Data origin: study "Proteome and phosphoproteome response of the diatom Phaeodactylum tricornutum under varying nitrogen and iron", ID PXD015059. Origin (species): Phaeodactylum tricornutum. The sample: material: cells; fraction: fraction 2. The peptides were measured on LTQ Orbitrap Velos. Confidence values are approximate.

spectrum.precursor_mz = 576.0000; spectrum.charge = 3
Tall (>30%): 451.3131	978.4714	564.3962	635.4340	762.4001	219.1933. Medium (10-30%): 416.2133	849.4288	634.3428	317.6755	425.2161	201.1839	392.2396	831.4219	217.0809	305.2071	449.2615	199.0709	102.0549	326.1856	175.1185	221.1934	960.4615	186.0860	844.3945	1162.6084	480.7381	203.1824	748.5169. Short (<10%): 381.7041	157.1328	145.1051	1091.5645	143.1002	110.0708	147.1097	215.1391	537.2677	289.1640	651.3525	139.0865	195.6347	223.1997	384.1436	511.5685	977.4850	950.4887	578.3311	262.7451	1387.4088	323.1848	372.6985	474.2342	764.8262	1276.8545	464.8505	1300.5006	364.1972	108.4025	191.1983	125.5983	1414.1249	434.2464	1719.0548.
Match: (+304.21)-SGQGQSELALK(+304.21) (confidence 0.99)
Calculated mass: 1724.9882 Da
Mass error: -5.8 ppm
Cleavages seen: 9 of 10
Measured neutral mass: 1724.978 Da
Fragment matches: 451.3131: y1; 564.3962: y2; 635.4340: y3; 748.5169: y4; 392.2396: b1; 449.2615: b2; 634.3428: b4; 762.4001: b5; 849.4288: b6; 978.4714: b7; 1091.5645: b8; 831.4219: b6-H2O; 960.4615: b7-H2O; 950.4887: a7; 186.0860: internal GQ; 199.0709: internal SE-H2O; 217.0809: internal SE; 102.0549: immonium E; 305.2071: tag ion